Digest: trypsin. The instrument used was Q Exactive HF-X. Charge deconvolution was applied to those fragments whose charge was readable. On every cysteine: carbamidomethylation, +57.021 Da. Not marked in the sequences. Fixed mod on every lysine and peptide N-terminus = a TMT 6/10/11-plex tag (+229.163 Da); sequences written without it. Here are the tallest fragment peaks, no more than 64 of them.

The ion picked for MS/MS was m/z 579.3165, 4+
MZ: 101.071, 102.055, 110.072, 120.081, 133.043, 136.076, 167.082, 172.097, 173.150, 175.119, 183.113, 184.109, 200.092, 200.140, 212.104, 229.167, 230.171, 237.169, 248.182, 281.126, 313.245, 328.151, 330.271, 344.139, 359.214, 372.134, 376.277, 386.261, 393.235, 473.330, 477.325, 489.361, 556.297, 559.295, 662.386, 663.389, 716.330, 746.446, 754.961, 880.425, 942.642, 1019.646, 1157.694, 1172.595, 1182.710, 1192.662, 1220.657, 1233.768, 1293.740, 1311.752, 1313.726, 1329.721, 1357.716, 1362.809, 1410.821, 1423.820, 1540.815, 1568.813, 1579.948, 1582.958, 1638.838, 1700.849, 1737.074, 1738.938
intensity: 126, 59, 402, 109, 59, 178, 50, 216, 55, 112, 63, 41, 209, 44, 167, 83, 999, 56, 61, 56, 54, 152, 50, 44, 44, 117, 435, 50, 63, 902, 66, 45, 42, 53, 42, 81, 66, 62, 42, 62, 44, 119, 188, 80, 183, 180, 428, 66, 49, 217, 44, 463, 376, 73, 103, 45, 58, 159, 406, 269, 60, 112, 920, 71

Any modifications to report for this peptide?
Negative.

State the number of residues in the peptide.
It has 12 residues.

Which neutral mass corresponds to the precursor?
Neutral mass: 2313.237 Da; formula: (m/z − 1.00728) × 4.

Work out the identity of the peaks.
110.072 immonium H, 120.081 immonium F, 133.043 immonium C(cam), 136.076 immonium Y, 230.171 whole tag, 237.169 y2^2, 372.134 internal PNC, 376.277 y1, 393.235 b1, 473.330 y2, 556.297 b2, 716.330 b3, 746.446 y4, 1192.662 a5, 1220.657 b5, 1329.721 a6, 1357.716 b6, 1540.815 a8, 1568.813 b8

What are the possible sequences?
  YYCFKHPNCLPK | 99%

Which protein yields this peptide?
Phosphatidylinositol 4-phosphate 3-kinase C2 domain-containing subunit alpha (PIK3C2A, O00443), residues 900 to 911.

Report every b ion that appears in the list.
b1, b2, b3, b5, b6 and b8.

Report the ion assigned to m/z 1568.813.
You are looking at b8 at m/z 1568.813, which corresponds to the first 8 residues (YYCFKHPN), charge 1+.